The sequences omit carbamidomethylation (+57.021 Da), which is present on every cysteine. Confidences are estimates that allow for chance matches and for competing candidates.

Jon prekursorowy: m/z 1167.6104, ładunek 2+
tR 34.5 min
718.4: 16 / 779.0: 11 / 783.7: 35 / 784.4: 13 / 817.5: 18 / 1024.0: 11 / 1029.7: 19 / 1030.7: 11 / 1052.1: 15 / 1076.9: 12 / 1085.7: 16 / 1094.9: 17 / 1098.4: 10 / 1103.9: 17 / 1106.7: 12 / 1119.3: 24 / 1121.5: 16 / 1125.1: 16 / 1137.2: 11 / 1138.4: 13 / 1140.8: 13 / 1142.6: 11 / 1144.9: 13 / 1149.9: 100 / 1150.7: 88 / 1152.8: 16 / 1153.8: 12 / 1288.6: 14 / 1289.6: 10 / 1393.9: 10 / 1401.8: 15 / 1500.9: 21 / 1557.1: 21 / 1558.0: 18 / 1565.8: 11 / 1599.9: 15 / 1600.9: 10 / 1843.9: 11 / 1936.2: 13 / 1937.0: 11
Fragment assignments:
ion	m/z
y7	718.4
y14²⁺	779.0
y8	817.5
y10	1029.7
y10 M+1	1030.7
b20²⁺ or y20-H2O²⁺	1094.9
y20²⁺	1103.9
y11	1142.6
b11-NH3	1288.6
b11-NH3 M+1	1289.6
y13	1393.9
b12-NH3	1401.8
y14	1557.1
y14 M+1	1558.0
b14-NH3	1599.9
b14-NH3 M+1	1600.9
Matches:
1. QYVQSGDYHNILVVGADKLSK (prob. 0.90)
Intensity explained: 31%
Cleavages seen: 7 of 20
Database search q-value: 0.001
Protein match: Beta-ketoacyl-[acyl-carrier-protein] synthase III (fabH, P68795)
Protein positions: 124-144
Species: Staphylococcus aureus
Neutral mass: 2333.206 Da
Residues the ladder does not order: Y2-D7, H9-N10, L12-V13, G15-K21

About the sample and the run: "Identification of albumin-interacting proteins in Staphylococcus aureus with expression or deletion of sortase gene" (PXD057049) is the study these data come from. The biological material was derived from Staphylococcus aureus. The sample: genotype: wild type; treatment: albumin bait; extract: albumin pull-down. The digesting enzyme was trypsin. The instrument in this experiment was LTQ Orbitrap Elite; ions were fragmented by CID. Fragment tolerance: 0.5 m/z.